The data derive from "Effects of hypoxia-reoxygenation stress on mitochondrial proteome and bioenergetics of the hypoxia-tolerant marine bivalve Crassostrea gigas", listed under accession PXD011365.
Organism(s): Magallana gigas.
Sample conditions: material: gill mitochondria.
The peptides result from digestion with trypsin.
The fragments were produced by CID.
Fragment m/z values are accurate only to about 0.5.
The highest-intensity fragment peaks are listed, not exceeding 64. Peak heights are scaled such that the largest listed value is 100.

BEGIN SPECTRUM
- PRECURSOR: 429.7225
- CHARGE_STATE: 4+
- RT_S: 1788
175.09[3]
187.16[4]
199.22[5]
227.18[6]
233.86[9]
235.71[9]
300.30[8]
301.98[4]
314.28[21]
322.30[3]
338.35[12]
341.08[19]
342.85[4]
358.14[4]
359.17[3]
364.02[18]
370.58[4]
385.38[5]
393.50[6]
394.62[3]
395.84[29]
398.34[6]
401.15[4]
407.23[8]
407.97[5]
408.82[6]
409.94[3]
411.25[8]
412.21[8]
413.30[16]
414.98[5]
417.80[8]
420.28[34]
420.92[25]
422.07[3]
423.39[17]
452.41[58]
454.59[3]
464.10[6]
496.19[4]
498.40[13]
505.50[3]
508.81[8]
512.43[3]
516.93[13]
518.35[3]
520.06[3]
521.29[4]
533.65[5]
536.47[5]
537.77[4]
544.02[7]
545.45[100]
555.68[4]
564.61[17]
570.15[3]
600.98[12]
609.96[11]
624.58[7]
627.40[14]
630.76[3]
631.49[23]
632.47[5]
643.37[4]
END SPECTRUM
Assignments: {"y1 +R": 175.09, "y5++": 338.35, "y6++ +D": 395.84, "y7++ +L": 452.41, "y8++ +E": 516.93, "y9++ +G": 545.45, "y9+++": 364.02, "y10++ +E": 609.96, "b4": 498.40, "b5 +E": 627.40, "y10-H2O++": 600.98, "b5++ or y2-NH3": 314.28, "b7++ or y10+++": 407.23}
Peptide candidates:
- VRELEGELDSEQRR, probability 0.99
Formula: C69H118N24O27 | Share of listed intensity explained: 46% | Backbone bonds with an ion: 7 of 13 | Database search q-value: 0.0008 | Measured neutral mass: 1714.861 Da | Order not fixed by the main ion series: V1-L4, S10-R13